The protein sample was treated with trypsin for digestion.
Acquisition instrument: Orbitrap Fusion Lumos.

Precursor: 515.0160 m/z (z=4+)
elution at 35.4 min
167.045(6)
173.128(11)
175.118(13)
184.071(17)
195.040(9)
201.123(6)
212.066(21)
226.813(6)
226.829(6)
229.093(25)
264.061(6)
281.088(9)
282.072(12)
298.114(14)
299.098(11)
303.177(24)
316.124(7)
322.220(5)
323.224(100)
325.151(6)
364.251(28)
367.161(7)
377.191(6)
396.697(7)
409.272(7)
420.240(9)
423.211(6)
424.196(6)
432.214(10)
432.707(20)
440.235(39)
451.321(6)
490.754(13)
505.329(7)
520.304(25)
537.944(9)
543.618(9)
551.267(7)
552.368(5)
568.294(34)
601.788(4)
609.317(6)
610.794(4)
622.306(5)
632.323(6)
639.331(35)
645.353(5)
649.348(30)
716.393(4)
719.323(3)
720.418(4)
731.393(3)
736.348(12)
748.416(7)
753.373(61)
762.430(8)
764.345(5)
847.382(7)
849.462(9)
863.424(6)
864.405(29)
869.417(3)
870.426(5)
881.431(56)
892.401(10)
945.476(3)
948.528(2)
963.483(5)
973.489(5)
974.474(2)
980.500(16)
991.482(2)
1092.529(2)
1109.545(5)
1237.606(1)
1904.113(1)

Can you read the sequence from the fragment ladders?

Given a precursor m/z of 515.0160 and a charge of 4+, the neutral mass equals 2056.035 Da.

y series from the C-terminal end, starting value H2O + H+ (19.018):
y1 175.118: +156.100 = R
y2 303.177: +128.059 = Q
y3 440.235: +137.058 = H
y4 568.294: +128.059 = Q
y5 639.331: +71.037 = A
y6 753.373: +114.042 = N
y7 881.431: +128.058 = Q
y8 980.500: +99.069 = V
y9 1109.545: +129.045 = E
y10 1237.606: +128.061 = Q
Spacing between the final y ion and MH+: 819.44 = a gap, left open

What the steps support is [819.44 Da]QEVQNAQHQR; they leave the rest open.

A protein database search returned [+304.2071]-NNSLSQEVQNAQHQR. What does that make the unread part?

[+304.2071]-NNSLS accounts for the 819.44 gap (calc. 819.441).
Total: 2056.037 Da calculated, 2056.035 Da from the precursor.

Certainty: 0.99
Peak labels:
m/z 175.118: y1 +R
m/z 303.177: y2 +Q
m/z 440.235: y3 +H
m/z 568.294: y4 +Q
m/z 639.331: y5 +A
m/z 753.373: y6 +N
m/z 377.191: y6^2+
m/z 881.431: y7 +Q
m/z 980.500: y8 +V
m/z 490.754: y8^2+
m/z 1109.545: y9 +E
m/z 1237.606: y10 +Q
m/z 423.211: y3-NH3
m/z 551.267: y4-NH3
m/z 622.306: y5-NH3
m/z 736.348: y6-NH3
m/z 864.405: y7-NH3
m/z 432.707: y7-NH3^2+
m/z 963.483: y8-NH3
m/z 610.794: y10-NH3^2+
m/z 716.393: b4-NH3
m/z 173.128: internal SL-CO
m/z 201.123: internal SL